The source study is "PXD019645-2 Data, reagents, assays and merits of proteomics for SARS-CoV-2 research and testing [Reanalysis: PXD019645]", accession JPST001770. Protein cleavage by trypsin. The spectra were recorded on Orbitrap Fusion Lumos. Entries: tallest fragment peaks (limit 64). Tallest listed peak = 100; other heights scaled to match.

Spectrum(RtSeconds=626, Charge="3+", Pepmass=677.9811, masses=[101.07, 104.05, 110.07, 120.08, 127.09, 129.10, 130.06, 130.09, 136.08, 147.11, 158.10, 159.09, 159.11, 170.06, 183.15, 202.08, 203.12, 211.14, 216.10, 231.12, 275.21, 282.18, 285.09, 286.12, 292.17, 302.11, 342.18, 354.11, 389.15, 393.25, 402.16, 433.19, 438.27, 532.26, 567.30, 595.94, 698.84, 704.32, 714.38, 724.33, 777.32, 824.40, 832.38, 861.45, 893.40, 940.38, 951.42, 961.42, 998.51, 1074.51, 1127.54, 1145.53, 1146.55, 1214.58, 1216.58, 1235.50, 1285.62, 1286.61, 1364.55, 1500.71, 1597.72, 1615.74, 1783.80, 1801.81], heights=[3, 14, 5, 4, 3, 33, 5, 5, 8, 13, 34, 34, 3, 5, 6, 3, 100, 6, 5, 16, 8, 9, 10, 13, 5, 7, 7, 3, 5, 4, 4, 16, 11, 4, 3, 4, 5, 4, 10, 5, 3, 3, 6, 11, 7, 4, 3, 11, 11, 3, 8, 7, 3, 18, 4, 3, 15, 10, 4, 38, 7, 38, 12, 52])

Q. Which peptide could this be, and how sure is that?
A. MVWDSQASEHFFEYKK, confident

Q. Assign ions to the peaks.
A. 101.07 imm. Q, 104.05 imm. M, 110.07 imm. H, 120.08 imm. F, 129.10 y1-H2O, 130.09 y1-NH3, 136.08 imm. Y, 147.11 y1, 159.09 imm. W, 203.12 a2, 216.10 int SQ, 231.12 b2, 275.21 y2, 292.17 int YK, 302.11 int WD, 389.15 int WDS, 402.16 int DSQA, 438.27 y3, 714.38 y5, 861.45 y6, 998.51 y7, 1127.54 y8, 1214.58 y9, 1285.62 y10, 1500.71 y12, 1597.72 y13-H2O, 1615.74 y13, 1783.80 y14-H2O, 1801.81 y14

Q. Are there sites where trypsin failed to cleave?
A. Yes: after K15 (1 in all).

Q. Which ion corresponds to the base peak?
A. What appears at m/z 203.12 is a2, namely the first 2 residues (MV), charge 1+, minus CO.

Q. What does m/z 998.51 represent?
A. m/z 998.51 is due to y7, that is, the last 7 residues (HFFEYKK), charge 1+.